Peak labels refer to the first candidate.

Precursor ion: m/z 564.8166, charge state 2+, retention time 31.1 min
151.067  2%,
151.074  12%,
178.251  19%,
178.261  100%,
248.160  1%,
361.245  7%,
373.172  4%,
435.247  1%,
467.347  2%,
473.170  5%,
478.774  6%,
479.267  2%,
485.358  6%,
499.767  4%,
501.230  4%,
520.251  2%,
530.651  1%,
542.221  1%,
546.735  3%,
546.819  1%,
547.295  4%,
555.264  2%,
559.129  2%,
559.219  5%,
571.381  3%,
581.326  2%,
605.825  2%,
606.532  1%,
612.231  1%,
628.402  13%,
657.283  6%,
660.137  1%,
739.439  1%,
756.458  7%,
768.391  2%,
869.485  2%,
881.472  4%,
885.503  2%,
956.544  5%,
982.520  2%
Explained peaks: 248.16 is y2+, 361.25 is y3+, 373.17 is b4+, 478.77 is y9++, 501.23 is b5+, 571.38 is y5+, 628.40 is y6+, 739.44 is y7-NH3+, 756.46 is y7+, 768.39 is b8+, 881.47 is b9+, 885.50 is y8+, 956.54 is y9+, 982.52 is b10+
Shortlist:
1) ATAEQGPILTK	99%
PTMs: none | Formula: C49H85N13O17 | Precursor mass error: +0.0 ppm | Explained intensity: 24% | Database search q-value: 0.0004 | Neutral mass: 1127.619 Da

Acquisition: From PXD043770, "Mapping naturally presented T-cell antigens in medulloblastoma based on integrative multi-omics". This sample is of Homo sapiens origin. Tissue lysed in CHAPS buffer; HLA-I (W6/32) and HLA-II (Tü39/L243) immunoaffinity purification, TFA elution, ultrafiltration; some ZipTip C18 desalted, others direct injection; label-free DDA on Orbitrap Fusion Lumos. Recorded for this sample: material: brain tumor tissue; clinical group: medulloblastoma; extract: HLA class I immunoprecipitation (W6/32). Prep note: protease digestion skipped. Setup: Orbitrap Fusion Lumos, CID.